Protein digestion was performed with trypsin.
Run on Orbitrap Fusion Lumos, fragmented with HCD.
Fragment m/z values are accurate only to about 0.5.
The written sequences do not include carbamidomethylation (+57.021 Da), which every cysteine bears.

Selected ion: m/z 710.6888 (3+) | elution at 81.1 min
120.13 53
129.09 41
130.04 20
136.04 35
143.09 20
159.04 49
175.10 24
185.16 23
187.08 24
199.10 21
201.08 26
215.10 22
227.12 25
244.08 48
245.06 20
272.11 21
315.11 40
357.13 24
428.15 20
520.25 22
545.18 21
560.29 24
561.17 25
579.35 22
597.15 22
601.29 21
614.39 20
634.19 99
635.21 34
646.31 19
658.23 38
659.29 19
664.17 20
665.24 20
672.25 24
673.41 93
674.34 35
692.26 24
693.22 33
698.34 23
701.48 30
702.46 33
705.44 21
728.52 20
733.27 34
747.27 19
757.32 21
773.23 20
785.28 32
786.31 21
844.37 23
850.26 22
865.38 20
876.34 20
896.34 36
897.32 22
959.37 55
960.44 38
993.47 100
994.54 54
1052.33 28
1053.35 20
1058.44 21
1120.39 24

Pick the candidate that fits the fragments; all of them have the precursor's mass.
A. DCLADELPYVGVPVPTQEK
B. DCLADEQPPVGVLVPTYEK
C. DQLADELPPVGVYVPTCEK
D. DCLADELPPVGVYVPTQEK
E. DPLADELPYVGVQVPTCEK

Pick C, DQLADELPPVGVYVPTCEK. The number of matched b and y ions is 3 for A, 1 for B, 10 for C, 2 for D and 4 for E.

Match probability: 99%
Explained peaks:
| m/z | ion |
|---|---|
| 129.09 | y1-H2O+ |
| 136.04 | imm(Y) |
| 244.08 | b2+ |
| 357.13 | b3+ |
| 428.15 | b4+ |
| 634.19 | y5+ |
| 635.21 | y5+ isotope |
| 672.25 | b6+ |
| 673.41 | y12++ |
| 733.27 | y6+ |
| 757.32 | a7+ |
| 785.28 | b7+ |
| 786.31 | b7+ isotope |
| 865.38 | b8-NH3+ |
| 896.34 | y7+ |
| 897.32 | y7+ isotope |
| 1052.33 | y9+ |
| 1053.35 | y9+ isotope |